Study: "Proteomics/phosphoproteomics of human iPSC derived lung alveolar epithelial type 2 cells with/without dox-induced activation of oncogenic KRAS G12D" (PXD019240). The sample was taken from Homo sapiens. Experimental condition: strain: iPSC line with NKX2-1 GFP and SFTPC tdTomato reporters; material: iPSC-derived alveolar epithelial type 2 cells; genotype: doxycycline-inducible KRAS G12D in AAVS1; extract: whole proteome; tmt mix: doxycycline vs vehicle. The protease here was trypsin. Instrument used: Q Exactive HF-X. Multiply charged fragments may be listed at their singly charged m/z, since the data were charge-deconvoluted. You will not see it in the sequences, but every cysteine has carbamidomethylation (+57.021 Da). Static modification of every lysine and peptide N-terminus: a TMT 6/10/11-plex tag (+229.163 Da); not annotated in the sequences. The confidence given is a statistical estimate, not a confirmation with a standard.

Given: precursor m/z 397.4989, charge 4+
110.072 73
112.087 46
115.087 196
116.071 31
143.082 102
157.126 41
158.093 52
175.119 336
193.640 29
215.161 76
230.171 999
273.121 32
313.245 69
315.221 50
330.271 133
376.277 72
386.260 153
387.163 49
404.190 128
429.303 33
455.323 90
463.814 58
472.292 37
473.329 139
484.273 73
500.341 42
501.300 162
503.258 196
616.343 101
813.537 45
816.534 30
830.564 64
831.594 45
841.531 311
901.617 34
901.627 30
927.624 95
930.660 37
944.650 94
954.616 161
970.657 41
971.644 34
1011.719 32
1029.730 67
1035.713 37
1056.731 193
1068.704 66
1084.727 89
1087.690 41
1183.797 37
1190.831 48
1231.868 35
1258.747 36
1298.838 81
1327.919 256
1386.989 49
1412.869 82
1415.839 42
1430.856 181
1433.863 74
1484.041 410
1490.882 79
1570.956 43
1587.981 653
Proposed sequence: RDKIIVNDR [99%]
Modifications: only the fixed ones
Chemical formula: C63[13C]8H125N19[15N]2O19
Calculated monoisotopic mass: 1585.9670 Da
Intensity explained: 44%
Bonds covered: 6 of 8
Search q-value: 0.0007
Source protein: RNA-splicing ligase RtcB homolog (RTCB, Q9Y3I0)
Protein positions: 283-291
Measured neutral mass: 1585.966 Da
Order not shown by the fragments: K3-I4, N7-D8
Peak annotations:
ion	m/z
Imm-R-NH3	112.09
y1-NH3	158.09
y1	175.12
b1++	193.64
cleaved tag	230.17
y2-NH3	273.12
y3-NH3	387.16
y3	404.19
b2-NH3	484.27
b2	501.30
y4	503.26
y5	616.34
a3	830.56
b3-NH3	841.53
b4-NH3	954.62
b4	971.64
a5	1056.73
b5	1084.73
b6	1183.80
b8	1412.87